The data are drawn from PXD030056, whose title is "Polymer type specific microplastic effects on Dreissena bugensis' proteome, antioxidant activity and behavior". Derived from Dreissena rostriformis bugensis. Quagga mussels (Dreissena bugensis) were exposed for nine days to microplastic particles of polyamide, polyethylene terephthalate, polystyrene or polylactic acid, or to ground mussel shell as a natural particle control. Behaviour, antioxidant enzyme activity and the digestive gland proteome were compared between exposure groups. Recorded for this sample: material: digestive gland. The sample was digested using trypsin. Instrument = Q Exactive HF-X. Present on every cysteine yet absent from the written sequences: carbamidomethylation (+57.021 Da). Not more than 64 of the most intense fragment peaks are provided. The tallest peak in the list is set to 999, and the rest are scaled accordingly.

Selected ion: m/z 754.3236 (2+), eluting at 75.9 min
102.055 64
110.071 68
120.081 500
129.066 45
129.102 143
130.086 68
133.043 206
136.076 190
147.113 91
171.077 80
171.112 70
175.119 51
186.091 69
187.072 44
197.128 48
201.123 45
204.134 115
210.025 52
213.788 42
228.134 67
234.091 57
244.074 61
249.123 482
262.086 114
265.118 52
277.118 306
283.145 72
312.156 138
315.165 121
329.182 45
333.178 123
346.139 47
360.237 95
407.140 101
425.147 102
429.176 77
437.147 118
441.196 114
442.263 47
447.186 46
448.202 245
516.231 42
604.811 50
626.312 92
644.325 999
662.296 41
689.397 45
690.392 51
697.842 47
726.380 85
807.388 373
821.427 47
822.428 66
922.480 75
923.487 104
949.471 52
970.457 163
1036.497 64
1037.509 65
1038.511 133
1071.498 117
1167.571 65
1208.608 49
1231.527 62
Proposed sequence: FECTYYPVDEGK
P(correct): 99%
Modifications: only the fixed ones | Theoretical neutral mass: 1506.6337 Da | Precursor error: -0.7 ppm | Bonds covered: 9 of 11 | Neutral mass: 1506.633 Da | Residues the ladder does not order: F1-E2, P7-V8
What each peak is: 102.055: imm E | 120.081: imm F | 129.102: y1-18 | 130.086: y1-17 | 133.043: imm C(cam) | 136.076: imm Y | 147.113: y1 | 187.072: internal EG | 197.128: internal PV | 204.134: y2 | 234.091: internal CT-28 | 244.074: internal CT-18 | 249.123: a2 | 262.086: internal CT | 265.118: internal TY | 277.118: b2 | 312.156: internal PVD | 315.165: y3-18 | 333.178: y3 | 407.140: internal CTY-18 | 425.147: internal CTY | 437.147: b3 | 441.196: internal PVDE | 448.202: y4 | 626.312: y6-18 | 644.325: y6 | 807.388: y7 | 970.457: y8 | 1071.498: y9 | 1231.527: y10